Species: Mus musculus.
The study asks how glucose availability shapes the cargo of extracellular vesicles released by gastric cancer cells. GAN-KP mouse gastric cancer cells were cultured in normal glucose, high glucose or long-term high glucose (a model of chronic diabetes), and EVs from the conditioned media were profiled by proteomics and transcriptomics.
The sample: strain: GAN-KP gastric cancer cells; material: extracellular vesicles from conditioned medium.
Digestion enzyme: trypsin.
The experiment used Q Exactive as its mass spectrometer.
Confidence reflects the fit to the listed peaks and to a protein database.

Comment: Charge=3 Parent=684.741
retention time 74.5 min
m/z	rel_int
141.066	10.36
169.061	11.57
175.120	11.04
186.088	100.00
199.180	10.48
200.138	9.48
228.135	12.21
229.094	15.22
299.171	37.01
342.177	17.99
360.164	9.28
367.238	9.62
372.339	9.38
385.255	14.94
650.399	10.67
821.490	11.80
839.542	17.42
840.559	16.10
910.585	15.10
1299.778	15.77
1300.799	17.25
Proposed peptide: ANLINNIFELAGLGKVPLR - probable
Mods: none; Molecular formula: C94H158N26O25; Matched intensity: 75%; Cleavages seen: 7 of 18; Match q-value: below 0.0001; Species: Mus musculus; Order not shown by the fragments: A1-N2, I4-I7, F8-L10, G12-V16, P17-L18
Peaks accounted for: 169.06: b2-NH3+ | 175.12: y1+ | 186.09: b2+ | 200.14: internal NL-CO | 228.14: internal NL | 229.09: internal NN | 299.17: b3+ | 342.18: internal INN | 385.26: y3+ | 650.40: y12++ | 839.54: y8+ | 910.59: y9+ | 1299.78: y12+